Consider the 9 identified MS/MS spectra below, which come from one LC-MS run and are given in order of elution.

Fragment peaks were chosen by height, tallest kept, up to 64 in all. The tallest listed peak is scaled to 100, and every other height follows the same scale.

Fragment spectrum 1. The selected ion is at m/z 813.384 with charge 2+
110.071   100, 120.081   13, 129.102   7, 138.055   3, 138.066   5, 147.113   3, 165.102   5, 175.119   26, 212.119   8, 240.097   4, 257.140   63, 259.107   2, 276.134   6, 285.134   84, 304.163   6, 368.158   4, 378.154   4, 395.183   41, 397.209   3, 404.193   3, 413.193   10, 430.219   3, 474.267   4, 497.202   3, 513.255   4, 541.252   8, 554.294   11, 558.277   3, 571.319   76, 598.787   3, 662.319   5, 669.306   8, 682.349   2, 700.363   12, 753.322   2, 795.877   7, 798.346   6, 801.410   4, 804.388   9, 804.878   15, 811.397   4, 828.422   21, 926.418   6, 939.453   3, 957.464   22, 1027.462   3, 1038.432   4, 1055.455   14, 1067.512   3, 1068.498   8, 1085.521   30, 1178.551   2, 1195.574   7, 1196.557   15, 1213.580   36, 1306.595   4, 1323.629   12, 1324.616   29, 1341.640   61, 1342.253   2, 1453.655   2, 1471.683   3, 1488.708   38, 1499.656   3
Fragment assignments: 110.071: H immonium, 120.081: F immonium, 175.119: y1+, 257.140: a2+, 276.134: internal-FQ, 285.134: b2+, 304.163: y2+, 395.183: b3-H2O+, 397.209: internal-EPGL, 404.193: internal-FQQ, 413.193: b3+, 474.267: y4+, 513.255: a4+, 541.252: b4+, 554.294: y5-NH3+, 571.319: y5+, 598.787: y10-NH3++, 662.319: y11-H2O++, 669.306: b5+, 682.349: y6-H2O+, 700.363: y6+, 798.346: b6+, 804.388: precursor-H2O++, 804.878: precursor-NH3++, 811.397: y7-NH3+, 828.422: y7+, 926.418: b7+, 939.453: y8-H2O+, 957.464: y8+, 1027.462: a8+, 1038.432: b8-NH3+, 1055.455: b8+, 1067.512: y9-H2O+, 1068.498: y9-NH3+, 1085.521: y9+, 1195.574: y10-H2O+, 1196.557: y10-NH3+, 1213.580: y10+, 1323.629: y11-H2O+, 1324.616: y11-NH3+, 1341.640: y11+, 1471.683: y12-NH3+, 1488.708: y12+
Top candidate: HFQQQEQEPGLER, 99%
Mods: none
Intensity explained: 91%
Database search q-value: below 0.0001
Protein's organism: Oryctolagus cuniculus
Residues the ladder does not order: G10-L11

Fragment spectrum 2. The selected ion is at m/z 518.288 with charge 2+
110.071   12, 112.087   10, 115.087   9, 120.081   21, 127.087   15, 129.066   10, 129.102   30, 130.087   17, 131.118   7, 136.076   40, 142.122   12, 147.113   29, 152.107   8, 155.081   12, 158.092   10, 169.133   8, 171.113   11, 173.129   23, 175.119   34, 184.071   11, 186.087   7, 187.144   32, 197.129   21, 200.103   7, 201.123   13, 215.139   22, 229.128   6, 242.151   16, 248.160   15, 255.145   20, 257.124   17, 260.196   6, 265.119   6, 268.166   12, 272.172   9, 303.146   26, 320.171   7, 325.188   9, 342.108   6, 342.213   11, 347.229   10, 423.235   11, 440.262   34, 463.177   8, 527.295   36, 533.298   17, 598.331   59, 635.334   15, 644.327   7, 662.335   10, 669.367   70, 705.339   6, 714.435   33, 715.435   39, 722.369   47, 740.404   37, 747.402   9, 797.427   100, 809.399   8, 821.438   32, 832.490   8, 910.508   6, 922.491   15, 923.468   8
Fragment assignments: 129.102: y1-H2O+, 130.087: y1-NH3+, 147.113: y1+, 187.144: a2+, 197.129: b2-H2O+, 215.139: b2+, 260.196: y2+, 347.229: y3+, 635.334: y6+, 705.339: y7-NH3+, 722.369: y7+, 821.438: y8+, 922.491: y9+
Top candidate: LTVSSSNSIK, 99%
Mods: none
Intensity explained: 23%
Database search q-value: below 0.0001
Protein's organism: Oryctolagus cuniculus
Residues the ladder does not order: S5-N7

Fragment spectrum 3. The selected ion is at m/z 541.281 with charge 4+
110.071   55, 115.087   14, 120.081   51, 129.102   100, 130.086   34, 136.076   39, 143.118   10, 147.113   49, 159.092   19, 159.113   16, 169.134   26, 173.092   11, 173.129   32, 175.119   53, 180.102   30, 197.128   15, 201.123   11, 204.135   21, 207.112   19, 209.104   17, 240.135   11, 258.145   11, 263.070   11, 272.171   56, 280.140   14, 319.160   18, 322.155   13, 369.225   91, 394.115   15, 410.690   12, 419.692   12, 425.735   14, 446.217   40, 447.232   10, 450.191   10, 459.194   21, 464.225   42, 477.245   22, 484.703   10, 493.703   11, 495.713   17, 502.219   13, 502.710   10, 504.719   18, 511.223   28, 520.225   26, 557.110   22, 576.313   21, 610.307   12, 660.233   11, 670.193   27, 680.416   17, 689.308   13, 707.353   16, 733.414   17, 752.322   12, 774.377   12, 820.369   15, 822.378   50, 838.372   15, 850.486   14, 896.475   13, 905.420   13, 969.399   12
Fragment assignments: 110.071: H immonium, 129.102: y1-H2O+, 130.086: y1-NH3+, 147.113: y1+, 209.104: b2+, 280.140: b3+, 446.217: b5-H2O+, 464.225: b5+, 610.307: y11++, 680.416: y6+
Top candidate: HAAPSPPVSVGSEEHPHSVLK, 90%
Mods: none
Intensity explained: 26%
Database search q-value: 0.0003
Residues the ladder does not order: H1-A2, P4-S5, P6-V10, G11-H15, P16-L20

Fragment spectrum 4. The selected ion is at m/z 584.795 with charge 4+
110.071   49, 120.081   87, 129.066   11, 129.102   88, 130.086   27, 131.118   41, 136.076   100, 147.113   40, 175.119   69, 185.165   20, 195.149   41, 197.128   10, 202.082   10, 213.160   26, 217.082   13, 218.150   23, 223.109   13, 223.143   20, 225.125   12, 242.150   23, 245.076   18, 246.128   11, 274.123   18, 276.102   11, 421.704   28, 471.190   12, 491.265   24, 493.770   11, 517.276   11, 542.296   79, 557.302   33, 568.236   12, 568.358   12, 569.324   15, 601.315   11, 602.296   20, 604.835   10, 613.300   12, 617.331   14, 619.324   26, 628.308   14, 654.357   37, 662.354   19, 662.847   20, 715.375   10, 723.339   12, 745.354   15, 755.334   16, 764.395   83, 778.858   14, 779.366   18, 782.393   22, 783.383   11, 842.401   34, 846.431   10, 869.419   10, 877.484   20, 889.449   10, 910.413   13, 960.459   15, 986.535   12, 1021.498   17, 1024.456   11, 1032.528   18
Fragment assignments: 110.071: H immonium, 129.102: y1-H2O+, 130.086: y1-NH3+, 136.076: Y immonium, 147.113: y1+, 218.150: y2+, 491.265: y4+, 602.296: y5-NH3+, 604.835: b11++, 619.324: y5+, 662.354: b12++, 782.393: y6+, 869.419: y7+
Top candidate: KTLQITHVSEADSGSYQC(cam)IAK, 90%
Mods: carbamidomethylation on C18
Intensity explained: 29%
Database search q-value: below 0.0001
Protein's organism: Oryctolagus cuniculus
Residues the ladder does not order: K1-A11, S13-G14, C18-I19

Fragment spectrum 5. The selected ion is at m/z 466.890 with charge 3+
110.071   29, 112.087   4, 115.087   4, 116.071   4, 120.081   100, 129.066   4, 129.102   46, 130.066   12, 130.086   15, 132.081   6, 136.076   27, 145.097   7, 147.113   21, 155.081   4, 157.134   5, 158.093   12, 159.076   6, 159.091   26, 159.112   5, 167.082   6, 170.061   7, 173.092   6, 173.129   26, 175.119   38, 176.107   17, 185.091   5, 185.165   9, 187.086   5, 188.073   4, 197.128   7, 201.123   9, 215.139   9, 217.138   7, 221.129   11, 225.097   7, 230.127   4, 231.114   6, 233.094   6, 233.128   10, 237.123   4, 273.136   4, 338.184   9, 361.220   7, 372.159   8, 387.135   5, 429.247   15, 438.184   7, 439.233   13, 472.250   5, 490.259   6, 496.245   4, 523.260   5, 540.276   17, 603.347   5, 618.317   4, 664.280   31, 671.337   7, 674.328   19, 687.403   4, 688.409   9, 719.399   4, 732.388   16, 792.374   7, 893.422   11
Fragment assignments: 120.081: F immonium, 129.102: y1-H2O+, 130.086: y1-NH3+, 147.113: y1+, 159.091: W immonium, 221.129: a2+, 231.114: b2-H2O+, 387.135: internal-PEC(cam), 438.184: y3+, 664.280: y5+, 792.374: y6+, 893.422: y7+
Top candidate: FTAWTKPEC(cam)MK, 99%
Mods: carbamidomethylation on C9
Intensity explained: 38%
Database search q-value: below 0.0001
Protein's organism: Oryctolagus cuniculus
Residues the ladder does not order: F1-W4, P7-E8, C9-M10
Probably co-isolated: SIELESVR, 2+, precursor 466.76. Ions: 175.119: y1+, 201.123: b2+, 361.220: y3+, 490.259: y4+, 603.347: y5+, 732.388: y6+

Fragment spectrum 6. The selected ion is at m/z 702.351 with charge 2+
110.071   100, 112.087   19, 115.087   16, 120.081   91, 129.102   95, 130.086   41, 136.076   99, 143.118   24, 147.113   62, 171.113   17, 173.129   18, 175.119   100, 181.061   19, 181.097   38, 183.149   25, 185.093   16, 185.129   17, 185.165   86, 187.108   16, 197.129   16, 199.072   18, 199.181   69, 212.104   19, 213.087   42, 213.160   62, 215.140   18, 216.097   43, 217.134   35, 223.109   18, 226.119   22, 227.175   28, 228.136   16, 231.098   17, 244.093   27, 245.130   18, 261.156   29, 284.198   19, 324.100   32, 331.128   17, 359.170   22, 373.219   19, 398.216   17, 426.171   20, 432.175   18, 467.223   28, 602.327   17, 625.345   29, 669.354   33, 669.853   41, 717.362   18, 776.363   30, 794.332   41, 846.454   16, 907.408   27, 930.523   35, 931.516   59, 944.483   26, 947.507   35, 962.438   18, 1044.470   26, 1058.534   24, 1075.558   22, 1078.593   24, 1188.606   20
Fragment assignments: 120.081: F immonium, 129.102: y1-H2O+, 130.086: y1-NH3+, 147.113: y1+, 199.072: b2-NH3+, 216.097: b2+, 261.156: y2+, 602.327: y6+, 717.362: y7+, 944.483: y9+, 1188.606: y11+
Top candidate: SQPFNLDAAQANK, 99%
Mods: none
Intensity explained: 22%
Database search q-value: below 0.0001
Protein's organism: Oryctolagus cuniculus
Residues the ladder does not order: S1-Q2, P3-F4, N5-L6, A8-A11

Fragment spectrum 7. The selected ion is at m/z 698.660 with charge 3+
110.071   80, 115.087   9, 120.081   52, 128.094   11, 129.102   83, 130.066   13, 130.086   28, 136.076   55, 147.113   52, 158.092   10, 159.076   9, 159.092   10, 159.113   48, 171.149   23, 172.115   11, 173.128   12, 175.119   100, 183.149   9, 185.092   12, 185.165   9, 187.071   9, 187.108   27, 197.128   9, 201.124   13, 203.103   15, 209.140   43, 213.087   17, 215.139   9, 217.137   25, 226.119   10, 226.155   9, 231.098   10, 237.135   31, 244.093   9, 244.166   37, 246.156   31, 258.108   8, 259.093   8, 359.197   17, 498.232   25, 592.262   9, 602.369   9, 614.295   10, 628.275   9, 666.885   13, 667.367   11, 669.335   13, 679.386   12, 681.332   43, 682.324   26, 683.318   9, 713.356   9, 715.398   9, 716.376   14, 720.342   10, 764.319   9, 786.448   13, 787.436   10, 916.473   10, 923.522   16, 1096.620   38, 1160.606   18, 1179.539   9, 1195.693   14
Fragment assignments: 129.102: y1-H2O+, 130.086: y1-NH3+, 147.113: y1+, 203.103: a2+, 213.087: b2-H2O+, 231.098: b2+, 592.262: y5+, 683.318: y12++, 720.342: y6+, 1179.539: y10+
Top candidate: TEQELQSVC(cam)DALKDENSK, 90%
Mods: carbamidomethylation on C9
Intensity explained: 18%
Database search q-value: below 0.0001
Protein's organism: Oryctolagus cuniculus
Residues the ladder does not order: T1-E2, Q3-Q6, S7-V8, C9-L12, D14-S17

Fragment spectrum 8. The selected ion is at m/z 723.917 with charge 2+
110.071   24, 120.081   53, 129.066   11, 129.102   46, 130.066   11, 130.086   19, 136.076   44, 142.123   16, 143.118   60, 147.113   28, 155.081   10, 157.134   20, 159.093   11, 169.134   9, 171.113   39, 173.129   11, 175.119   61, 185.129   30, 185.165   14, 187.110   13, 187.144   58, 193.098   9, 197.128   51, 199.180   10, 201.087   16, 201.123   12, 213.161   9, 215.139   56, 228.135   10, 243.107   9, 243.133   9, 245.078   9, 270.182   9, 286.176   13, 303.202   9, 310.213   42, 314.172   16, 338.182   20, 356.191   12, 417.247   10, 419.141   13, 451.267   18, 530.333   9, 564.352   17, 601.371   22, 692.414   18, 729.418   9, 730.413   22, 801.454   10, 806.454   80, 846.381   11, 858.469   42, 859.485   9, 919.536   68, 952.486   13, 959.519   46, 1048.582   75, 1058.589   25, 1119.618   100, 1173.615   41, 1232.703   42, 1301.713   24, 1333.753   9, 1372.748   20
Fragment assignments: 136.076: Y immonium, 157.134: internal-LA-CO, 175.119: y1+, 185.129: internal-LA, 187.144: a2+, 197.128: b2-H2O+, 201.087: internal-AE, 215.139: b2+, 228.135: internal-IN, 243.107: internal-NQ, 243.133: internal-EI, 286.176: internal-TLA, 310.213: b3-H2O+, 314.172: internal-LAE, 338.182: y2+, 356.191: internal-INQ, 451.267: y3+, 564.352: y4+, 692.414: y5+, 806.454: y6+, 919.536: y7+, 1048.582: y8+, 1119.618: y9+, 1232.703: y10+, 1333.753: y11+
Top candidate: LTLAEINQILYR, 99%
Mods: none
Intensity explained: 54%
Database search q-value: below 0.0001
Protein's organism: Oryctolagus cuniculus
Residues the ladder does not order: none

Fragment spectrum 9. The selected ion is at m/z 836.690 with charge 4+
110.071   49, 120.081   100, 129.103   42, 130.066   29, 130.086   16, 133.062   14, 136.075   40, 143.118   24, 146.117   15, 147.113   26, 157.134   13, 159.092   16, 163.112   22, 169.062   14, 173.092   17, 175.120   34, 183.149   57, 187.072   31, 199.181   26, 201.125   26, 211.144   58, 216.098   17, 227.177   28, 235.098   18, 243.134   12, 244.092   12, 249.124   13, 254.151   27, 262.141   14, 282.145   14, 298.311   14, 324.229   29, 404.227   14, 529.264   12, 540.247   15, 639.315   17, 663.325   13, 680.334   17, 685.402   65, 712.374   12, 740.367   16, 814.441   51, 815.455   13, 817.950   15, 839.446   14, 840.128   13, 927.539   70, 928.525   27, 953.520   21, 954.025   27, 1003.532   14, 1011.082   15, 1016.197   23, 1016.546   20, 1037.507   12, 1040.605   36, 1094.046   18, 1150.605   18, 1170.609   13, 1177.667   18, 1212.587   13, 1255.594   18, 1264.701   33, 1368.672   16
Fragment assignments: 110.071: H immonium, 169.062: b2-H2O+, 175.120: y1+, 187.072: b2+, 282.145: b3-H2O+, 404.227: y4+, 685.402: y7+, 814.441: y8+, 817.950: y15++, 839.446: y23+++, 927.539: y9+, 953.520: y18++, 954.025: y18++ iso1, 1040.605: y10+, 1177.667: y11+, 1264.701: y12+
Top candidate: EGISQEALHTQMLTAVQEISHLIEPLASAAR, 90%
Mods: none
Intensity explained: 32%
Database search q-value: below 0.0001
Protein's organism: Oryctolagus cuniculus
Residues the ladder does not order: E1-G2, I3-L8, H9-L13, T14-V16, Q17-I19, P25-A27, S28-A30
Probably co-isolated: IPILYGEVEKLEESAVTVMFDK, 3+, precursor 837.44. Ions: 147.113: y1+, 211.144: b2+, 262.141: y2+, 324.229: b3+, 540.247: y4+, 639.315: y5+, 740.367: y6+, 1255.594: y11+, 1368.672: y12+

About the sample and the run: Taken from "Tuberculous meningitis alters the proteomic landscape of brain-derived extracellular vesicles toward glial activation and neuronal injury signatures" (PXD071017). Sample from Oryctolagus cuniculus. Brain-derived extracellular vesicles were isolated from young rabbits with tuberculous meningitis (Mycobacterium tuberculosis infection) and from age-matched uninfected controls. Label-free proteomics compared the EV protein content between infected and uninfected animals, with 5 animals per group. Proteins were digested with trypsin. MS used: Orbitrap Exploris 240.